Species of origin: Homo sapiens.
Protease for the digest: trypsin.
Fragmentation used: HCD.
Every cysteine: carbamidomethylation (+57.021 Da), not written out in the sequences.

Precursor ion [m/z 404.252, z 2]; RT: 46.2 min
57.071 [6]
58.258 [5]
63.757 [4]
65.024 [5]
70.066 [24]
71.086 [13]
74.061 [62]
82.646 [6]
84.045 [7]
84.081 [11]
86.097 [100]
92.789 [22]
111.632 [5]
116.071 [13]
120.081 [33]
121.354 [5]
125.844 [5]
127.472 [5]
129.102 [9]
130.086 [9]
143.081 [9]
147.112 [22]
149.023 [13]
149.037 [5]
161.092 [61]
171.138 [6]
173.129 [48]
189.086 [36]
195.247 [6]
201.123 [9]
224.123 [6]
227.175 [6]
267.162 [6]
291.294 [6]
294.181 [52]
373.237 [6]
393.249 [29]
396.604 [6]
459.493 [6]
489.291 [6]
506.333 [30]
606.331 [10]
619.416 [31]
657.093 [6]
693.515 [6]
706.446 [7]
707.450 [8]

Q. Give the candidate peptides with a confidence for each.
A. TSILVFK [high, 99%]

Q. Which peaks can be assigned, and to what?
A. y1 = 147.112 | y2 = 294.181 | y3 = 393.249 | y4 = 506.333 | y5 = 619.416 | y6 = 706.446 | b2 = 189.086 | y1-H2O = 129.102 | y1-NH3 = 130.086 | a1 = 74.061 | a2 = 161.092 | int. SI-CO = 173.129 | int. SI = 201.123 | int. IL = 227.175 | imm. K-NH3 = 84.081 | imm. L/I = 86.097 | imm. F = 120.081

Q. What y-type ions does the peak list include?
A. y1, y2, y3, y4, y5 and y6.